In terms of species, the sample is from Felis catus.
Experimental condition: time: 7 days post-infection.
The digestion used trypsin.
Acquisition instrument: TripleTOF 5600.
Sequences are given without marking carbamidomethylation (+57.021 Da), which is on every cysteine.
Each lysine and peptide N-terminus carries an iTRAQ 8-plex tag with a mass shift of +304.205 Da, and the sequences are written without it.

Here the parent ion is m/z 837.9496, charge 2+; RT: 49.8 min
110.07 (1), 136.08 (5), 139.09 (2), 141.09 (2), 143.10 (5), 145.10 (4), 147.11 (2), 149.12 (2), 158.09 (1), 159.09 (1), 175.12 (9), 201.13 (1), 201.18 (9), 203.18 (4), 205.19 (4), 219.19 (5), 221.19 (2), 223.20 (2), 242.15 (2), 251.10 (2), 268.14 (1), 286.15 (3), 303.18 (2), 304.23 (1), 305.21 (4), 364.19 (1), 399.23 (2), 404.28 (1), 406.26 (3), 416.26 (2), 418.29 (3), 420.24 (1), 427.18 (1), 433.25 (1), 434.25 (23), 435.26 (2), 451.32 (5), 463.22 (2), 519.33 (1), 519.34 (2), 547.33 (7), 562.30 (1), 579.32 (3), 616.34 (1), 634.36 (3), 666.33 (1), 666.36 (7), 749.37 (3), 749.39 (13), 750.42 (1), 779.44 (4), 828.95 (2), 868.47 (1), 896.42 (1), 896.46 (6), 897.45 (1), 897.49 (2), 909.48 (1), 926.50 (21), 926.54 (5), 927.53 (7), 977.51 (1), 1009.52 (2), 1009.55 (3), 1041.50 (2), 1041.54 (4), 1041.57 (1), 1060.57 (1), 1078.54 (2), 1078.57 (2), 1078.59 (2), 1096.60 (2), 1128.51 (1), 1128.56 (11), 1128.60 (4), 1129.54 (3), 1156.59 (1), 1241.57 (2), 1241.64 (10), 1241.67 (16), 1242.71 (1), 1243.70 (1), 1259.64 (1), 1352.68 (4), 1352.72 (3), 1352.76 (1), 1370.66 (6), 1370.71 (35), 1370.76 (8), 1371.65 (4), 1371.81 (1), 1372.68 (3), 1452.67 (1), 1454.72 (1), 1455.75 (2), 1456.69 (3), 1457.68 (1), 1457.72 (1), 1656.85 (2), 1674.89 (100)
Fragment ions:
136.08  imm(Y)
158.09  y1-NH3
175.12  y1
286.15  y2-NH3
303.18  y2
305.21  intact tag
364.19  int(ISY)
399.23  y3-NH3
406.26  a1
416.26  y3
434.25  b1
463.22  int(LSDF)
519.34  a2
547.33  b2
562.30  y4-NH3
579.32  y4
634.36  b3
666.36  y5
749.39  b4
779.44  y6
828.95  precursor-H2O^2+
868.47  a5
896.46  b5
909.48  y7-NH3
926.50  y7
1009.55  b6
1041.54  y8
1078.57  b7-H2O
1096.60  b7
1128.56  y9
1241.64  y10
1259.64  b8
1674.89  precursor
First choice: ELSDFISYLQR
Conf.: near certain, 99%
Could also be: none in contention
Mods: only the fixed ones; Chemical formula: C69[13C]7H119N18[15N]O23; Mass error: -5.1 ppm; Bonds covered: 10 of 10; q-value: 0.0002; Organism: Felis catus